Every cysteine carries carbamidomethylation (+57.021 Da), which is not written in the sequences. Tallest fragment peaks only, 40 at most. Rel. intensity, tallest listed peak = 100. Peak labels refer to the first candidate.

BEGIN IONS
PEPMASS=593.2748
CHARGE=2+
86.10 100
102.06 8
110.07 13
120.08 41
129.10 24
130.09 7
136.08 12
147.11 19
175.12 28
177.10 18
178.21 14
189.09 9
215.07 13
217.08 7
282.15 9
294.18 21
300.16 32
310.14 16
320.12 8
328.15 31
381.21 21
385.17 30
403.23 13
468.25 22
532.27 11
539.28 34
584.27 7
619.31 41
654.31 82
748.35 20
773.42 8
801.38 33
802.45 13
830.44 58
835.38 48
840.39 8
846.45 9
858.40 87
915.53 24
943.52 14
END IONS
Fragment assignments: none made
Candidate peptides: not identified
Measured neutral mass: 1184.535 Da

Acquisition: Sample organism: Borreliella burgdorferi. Sample conditions: run type: fraction series; strain: B31-5A4; extract: total proteome, high pH reversed-phase fractionation; fraction: fraction 9.